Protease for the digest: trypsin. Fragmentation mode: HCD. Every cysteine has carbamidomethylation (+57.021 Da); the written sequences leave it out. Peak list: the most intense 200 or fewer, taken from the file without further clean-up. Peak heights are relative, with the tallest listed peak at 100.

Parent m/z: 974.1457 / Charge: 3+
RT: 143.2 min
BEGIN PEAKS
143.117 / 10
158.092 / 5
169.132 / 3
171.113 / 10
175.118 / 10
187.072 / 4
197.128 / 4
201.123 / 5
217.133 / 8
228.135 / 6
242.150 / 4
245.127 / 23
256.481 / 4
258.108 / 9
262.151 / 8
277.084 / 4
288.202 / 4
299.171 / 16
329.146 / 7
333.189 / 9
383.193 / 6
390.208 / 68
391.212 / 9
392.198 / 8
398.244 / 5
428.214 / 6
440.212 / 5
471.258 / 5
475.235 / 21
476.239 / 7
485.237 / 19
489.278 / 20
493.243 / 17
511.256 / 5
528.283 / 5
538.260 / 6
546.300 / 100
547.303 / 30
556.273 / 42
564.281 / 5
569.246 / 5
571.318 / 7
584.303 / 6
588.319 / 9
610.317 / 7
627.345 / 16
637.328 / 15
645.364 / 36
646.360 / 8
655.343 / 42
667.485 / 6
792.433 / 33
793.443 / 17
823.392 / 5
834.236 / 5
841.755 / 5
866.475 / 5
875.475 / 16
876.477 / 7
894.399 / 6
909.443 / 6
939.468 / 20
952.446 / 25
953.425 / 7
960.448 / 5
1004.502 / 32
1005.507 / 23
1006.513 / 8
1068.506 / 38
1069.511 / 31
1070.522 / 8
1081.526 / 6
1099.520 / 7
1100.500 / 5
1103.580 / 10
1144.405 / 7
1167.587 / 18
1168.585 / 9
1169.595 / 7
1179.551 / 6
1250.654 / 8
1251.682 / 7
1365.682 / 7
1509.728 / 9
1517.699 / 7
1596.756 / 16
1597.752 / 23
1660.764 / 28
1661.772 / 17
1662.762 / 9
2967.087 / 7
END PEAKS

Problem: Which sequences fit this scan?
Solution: AVAGEAGVPFFTISGSDFVEM(+15.99)FVGVGASR (98%)

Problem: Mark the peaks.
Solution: 143.117 a2, 158.092 y1-NH3, 169.132 internal-VP-CO, 171.113 b2, 175.118 y1, 187.072 internal-GE, 197.128 internal-VP, 201.123 internal-IS, 228.135 internal-VAG, 242.150 b3, 245.127 y2-NH3, 258.108 internal-AGE, 262.151 y2, 277.084 internal-EM(+15.99), 299.171 b4, 329.146 internal-AGEA, 333.189 y3, 390.208 y4, 391.212 y4 isotope, 392.198 internal-PFF, 428.214 b5, 489.278 y5, 493.243 internal-PFFT, 528.283 y6-H2O, 538.260 b7-H2O, 546.300 y6, 547.303 y6 isotope, 556.273 b7, 627.345 a8, 637.328 b8-H2O, 645.364 y7, 655.343 b8, 792.433 y8, 793.443 y8 isotope, 875.475 y9-CH4SO, 876.477 y9-CH4SO isotope, 939.468 y9, 1068.506 y10, 1069.511 y10 isotope, 1070.522 y10 2nd isotope, 1103.580 y11-CH4SO, 1167.587 y11, 1168.585 y11 isotope, 1169.595 y11 2nd isotope, 1250.654 y12-CH4SO, 1365.682 y13-CH4SO, 1509.728 y15-CH4SO, 1596.756 y16-CH4SO, 1597.752 y16-CH4SO isotope, 1660.764 y16, 1661.772 y16 isotope, 1662.762 y16 2nd isotope

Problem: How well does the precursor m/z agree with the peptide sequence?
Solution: The error is +1.4 ppm, given a calculated m/z of 974.1444.

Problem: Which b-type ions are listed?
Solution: b2, b3, b4, b5, b7 and b8.

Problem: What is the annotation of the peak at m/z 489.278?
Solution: At m/z 489.278 the ion is y5, which denotes the last 5 residues (VGASR), charge 1+.

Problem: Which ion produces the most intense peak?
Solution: Ion: y6. m/z: 546.300. Corresponds to the last 6 residues (GVGASR), charge 1+.